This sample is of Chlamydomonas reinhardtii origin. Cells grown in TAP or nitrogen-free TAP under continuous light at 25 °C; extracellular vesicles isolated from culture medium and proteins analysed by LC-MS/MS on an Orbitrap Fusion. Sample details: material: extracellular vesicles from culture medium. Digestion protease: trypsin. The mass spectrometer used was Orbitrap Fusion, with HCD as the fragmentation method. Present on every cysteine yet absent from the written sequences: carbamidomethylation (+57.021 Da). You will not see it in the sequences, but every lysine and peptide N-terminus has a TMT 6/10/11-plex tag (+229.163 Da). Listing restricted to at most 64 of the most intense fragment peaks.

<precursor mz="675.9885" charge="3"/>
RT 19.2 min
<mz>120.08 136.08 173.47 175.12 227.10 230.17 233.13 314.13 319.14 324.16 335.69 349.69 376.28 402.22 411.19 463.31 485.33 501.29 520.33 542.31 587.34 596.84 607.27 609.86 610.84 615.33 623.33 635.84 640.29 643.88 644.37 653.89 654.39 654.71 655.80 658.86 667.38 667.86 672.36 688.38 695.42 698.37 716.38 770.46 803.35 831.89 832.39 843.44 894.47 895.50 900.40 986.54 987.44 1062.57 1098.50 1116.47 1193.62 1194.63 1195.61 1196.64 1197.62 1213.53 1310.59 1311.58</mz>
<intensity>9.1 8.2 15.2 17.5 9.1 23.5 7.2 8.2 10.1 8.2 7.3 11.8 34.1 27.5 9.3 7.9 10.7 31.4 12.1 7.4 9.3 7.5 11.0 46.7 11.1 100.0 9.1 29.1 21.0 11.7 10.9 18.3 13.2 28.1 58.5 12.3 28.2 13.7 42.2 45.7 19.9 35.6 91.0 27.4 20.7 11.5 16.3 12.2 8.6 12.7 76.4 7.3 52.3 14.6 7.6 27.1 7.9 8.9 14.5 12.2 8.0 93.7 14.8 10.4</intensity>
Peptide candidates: {"GDVNTPPESPYSCAFR": 0.99}
Modifications: only the fixed ones | Monoisotopic mass: 2024.9465 Da | Intensity explained: 57% | Bonds covered: 11 of 15 | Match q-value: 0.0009 | Species: Chlamydomonas reinhardtii | Precursor neutral mass: 2024.944 Da | Residues whose order the peaks leave open: G1-D2, S12-F15
Annotated peaks:
175.12	y(1)
640.29	y(5)
803.35	y(6)
900.40	y(7)
987.44	y(8)
1116.47	y(9)
1213.53	y(10)
607.27	y(10)++
1310.59	y(11)
655.80	y(11)++
402.22	b(2)
501.29	b(3)
615.33	b(4)
716.38	b(5)
698.37	b(5)-H2O
587.34	a(4)
688.38	a(5)
227.10	PE internal
314.13	PES internal
324.16	PPE internal
411.19	PPES internal
120.08	imm F
136.08	imm Y
230.17	cleaved tag